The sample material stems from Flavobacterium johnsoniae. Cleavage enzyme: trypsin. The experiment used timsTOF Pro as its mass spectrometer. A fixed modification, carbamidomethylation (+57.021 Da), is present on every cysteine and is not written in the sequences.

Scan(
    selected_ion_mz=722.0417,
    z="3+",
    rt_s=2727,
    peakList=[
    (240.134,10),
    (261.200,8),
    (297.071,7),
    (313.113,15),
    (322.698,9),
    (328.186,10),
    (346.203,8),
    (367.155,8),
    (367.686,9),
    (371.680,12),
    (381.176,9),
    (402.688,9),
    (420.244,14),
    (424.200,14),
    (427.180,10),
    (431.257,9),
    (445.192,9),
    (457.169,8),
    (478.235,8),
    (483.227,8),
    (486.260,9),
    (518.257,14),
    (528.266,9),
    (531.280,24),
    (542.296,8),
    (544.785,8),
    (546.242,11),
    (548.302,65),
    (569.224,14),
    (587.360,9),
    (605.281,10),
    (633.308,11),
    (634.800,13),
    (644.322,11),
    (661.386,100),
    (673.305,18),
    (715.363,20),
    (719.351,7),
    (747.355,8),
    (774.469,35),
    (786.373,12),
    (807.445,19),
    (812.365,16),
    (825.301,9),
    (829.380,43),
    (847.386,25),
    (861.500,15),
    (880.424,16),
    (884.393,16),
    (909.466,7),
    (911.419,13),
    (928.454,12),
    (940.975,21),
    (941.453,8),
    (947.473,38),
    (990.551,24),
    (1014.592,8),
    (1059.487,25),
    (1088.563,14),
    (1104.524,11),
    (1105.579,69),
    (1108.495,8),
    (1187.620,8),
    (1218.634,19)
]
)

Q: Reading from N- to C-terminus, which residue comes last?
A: Residue: lysine (K).

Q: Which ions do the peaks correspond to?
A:
661.386  y6
1105.579  y10
548.302  y5
829.380  b8-H2O
774.469  y7
847.386  b8
990.551  y9
531.280  y5-NH3
1218.634  y11
861.500  y8
518.257  b4
420.244  y4
1088.563  y10-NH3
928.454  b9-H2O
328.186  internal-VLD
445.192  internal-LDES
431.257  y8(2+)
544.785  y10-NH3(2+)

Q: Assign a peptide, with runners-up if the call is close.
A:
1) QFIENGGTVLDESLIQTATK, 99%

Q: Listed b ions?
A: b4 and b8.

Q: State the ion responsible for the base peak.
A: The identity of the m/z 661.386 peak is y6: the last 6 residues (IQTATK), charge 1+.

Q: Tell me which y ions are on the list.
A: y4, y5, y6, y7, y8, y9, y10 and y11.

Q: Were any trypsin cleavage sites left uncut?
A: Zero missed sites.